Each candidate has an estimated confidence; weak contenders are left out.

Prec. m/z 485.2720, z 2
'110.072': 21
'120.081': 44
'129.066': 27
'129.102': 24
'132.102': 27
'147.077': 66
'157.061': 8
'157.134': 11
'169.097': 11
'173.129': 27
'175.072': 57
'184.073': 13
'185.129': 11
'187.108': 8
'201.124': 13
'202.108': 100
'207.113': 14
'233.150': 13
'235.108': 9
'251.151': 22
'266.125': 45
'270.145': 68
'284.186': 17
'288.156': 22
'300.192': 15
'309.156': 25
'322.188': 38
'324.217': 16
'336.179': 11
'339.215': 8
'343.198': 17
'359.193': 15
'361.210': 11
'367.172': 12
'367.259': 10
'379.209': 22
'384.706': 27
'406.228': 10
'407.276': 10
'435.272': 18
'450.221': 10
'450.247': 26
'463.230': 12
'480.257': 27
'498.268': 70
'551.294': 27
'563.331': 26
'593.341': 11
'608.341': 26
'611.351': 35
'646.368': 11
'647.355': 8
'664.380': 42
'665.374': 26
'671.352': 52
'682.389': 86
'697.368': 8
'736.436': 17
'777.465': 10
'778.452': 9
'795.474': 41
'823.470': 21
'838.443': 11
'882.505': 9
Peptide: SSLAIHQTI
Reliability: 0.99
Elemental formula: C42H72N12O14; Calculated monoisotopic mass: 968.5291 Da; Precursor mass error: +0.4 ppm; Share of listed intensity explained: 59%; Bonds covered: 8 of 8; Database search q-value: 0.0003; Source protein: Zinc finger protein 160 (ZNF160, Q9HCG1); Position in protein: 410-418; Organism: Homo sapiens; Precursor neutral mass: 968.529 Da
What each peak is:
'110.072': 21 (imm H)
'120.081': 44 (none)
'129.066': 27 (none)
'129.102': 24 (none)
'132.102': 27 (y1)
'147.077': 66 (a2)
'157.061': 8 (b2-H2O)
'157.134': 11 (int(LA-CO))
'169.097': 11 (none)
'173.129': 27 (int(SL-CO))
'175.072': 57 (b2)
'184.073': 13 (none)
'185.129': 11 (int(LA))
'187.108': 8 (none)
'201.124': 13 (int(SL))
'202.108': 100 (none)
'207.113': 14 (none)
'233.150': 13 (y2)
'235.108': 9 (none)
'251.151': 22 (int(IH))
'266.125': 45 (int(HQ))
'270.145': 68 (b3-H2O)
'284.186': 17 (none)
'288.156': 22 (b3)
'300.192': 15 (none)
'309.156': 25 (none)
'322.188': 38 (int(AIH))
'324.217': 16 (none)
'336.179': 11 (none)
'339.215': 8 (none)
'343.198': 17 (y3-H2O)
'359.193': 15 (b4)
'361.210': 11 (y3)
'367.172': 12 (int(HQT))
'367.259': 10 (none)
'379.209': 22 (int(IHQ))
'384.706': 27 (none)
'406.228': 10 (none)
'407.276': 10 (none)
'435.272': 18 (int(LAIH))
'450.221': 10 (none)
'450.247': 26 (int(AIHQ))
'463.230': 12 (none)
'480.257': 27 (y4-H2O)
'498.268': 70 (y4)
'551.294': 27 (none)
'563.331': 26 (none)
'593.341': 11 (y5-H2O)
'608.341': 26 (none)
'611.351': 35 (y5)
'646.368': 11 (none)
'647.355': 8 (none)
'664.380': 42 (y6-H2O)
'665.374': 26 (none)
'671.352': 52 (none)
'682.389': 86 (y6)
'697.368': 8 (none)
'736.436': 17 (none)
'777.465': 10 (y7-H2O)
'778.452': 9 (y7-NH3)
'795.474': 41 (y7)
'823.470': 21 (none)
'838.443': 11 (b8)
'882.505': 9 (y8)
Looks chimeric with: FSKPPNPAL (2+, m/z 485.77): 235.11 = b2 | 300.19 = y3 | 608.34 = y6 | 671.35 = b6 | 736.44 = y7 | 823.47 = y8

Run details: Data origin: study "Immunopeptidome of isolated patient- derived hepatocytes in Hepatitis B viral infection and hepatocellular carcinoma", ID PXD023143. The sample was taken from Homo sapiens. Sample conditions: extract: HLA-I bound peptides (immunoprecipitation). Protease treatment was omitted before the peptides were measured. Spectra from Orbitrap Fusion Lumos, fragmentation method HCD.